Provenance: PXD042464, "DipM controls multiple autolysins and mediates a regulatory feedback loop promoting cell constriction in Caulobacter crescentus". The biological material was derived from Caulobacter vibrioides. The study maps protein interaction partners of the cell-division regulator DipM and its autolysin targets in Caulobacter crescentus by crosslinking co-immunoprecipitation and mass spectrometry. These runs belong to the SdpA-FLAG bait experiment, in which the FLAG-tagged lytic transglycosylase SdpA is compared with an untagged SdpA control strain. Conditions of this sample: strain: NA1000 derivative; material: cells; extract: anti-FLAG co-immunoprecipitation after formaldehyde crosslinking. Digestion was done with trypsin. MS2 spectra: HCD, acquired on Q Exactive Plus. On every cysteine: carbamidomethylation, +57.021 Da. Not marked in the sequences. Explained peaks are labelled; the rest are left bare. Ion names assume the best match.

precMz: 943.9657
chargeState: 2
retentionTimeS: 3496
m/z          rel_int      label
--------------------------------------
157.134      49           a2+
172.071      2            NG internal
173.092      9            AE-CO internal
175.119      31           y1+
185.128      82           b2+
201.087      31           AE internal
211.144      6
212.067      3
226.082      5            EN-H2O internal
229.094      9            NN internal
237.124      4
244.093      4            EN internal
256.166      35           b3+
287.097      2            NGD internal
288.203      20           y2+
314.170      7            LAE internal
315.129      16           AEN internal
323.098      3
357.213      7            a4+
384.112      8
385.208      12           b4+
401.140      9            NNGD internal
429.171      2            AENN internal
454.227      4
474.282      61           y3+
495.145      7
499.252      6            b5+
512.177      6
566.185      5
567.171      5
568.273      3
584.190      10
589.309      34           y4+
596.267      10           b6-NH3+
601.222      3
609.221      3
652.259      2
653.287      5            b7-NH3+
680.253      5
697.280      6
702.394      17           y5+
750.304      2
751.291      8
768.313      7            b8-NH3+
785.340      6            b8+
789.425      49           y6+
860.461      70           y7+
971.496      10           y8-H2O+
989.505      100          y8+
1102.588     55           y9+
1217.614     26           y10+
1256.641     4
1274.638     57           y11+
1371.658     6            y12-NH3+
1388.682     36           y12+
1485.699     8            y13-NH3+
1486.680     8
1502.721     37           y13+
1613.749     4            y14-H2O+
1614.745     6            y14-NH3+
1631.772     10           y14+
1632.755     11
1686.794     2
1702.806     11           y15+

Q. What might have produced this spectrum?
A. ALAENNGDIEASIDWLR - 0.99

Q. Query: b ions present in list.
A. b2, b3, b4, b5 and b8.

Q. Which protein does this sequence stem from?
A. Elongation factor Ts (tsf, B8GWS2), residues 26 to 42.

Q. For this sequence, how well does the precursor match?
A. Calculated m/z: 943.9658; error: -0.1 ppm.